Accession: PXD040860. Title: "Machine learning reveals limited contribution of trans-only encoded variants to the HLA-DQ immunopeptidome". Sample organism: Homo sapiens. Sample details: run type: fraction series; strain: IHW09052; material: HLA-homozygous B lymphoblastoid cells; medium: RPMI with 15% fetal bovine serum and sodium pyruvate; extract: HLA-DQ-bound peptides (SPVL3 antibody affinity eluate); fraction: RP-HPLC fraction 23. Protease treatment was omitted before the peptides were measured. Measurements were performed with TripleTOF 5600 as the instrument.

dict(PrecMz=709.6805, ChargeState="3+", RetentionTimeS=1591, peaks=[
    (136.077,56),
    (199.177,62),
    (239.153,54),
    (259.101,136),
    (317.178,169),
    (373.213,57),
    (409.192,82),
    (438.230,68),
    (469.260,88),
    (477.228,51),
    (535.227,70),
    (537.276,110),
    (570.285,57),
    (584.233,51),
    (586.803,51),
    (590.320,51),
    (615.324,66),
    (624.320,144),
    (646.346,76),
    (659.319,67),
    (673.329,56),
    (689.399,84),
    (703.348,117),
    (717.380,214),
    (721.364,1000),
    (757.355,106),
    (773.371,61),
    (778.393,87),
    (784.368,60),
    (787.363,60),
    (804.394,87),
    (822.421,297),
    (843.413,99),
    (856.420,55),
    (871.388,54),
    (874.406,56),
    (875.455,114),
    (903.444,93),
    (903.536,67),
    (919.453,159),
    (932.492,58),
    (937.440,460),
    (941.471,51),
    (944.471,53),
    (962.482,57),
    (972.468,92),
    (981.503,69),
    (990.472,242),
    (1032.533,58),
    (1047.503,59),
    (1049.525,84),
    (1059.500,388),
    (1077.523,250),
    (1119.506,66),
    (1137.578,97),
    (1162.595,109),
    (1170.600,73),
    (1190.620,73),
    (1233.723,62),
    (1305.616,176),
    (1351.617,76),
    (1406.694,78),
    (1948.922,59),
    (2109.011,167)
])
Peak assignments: y4 537.276 | b10-H2O++ 586.803 | y5 624.320 | y6-H2O 703.348 | b6 717.380 | y6 721.364 | b14-NH3++ 787.363 | y7-H2O 804.394 | y7 822.421 | a7 875.455 | b7 903.444 | y8 937.440 | y16-H2O++ 962.482 | b8-H2O 972.468 | b8 990.472 | a9 1049.525 | b9-H2O 1059.500 | b9 1077.523 | b11 1305.616 | b12 1406.694
Proposed sequence: GQERFVWSSLDTPSQRSF [99%]
PTMs: none
Calculated monoisotopic mass: 2126.0181 Da
Bond coverage: 9 of 17
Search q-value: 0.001
Order taken from the database: G1-V6, Q15-F18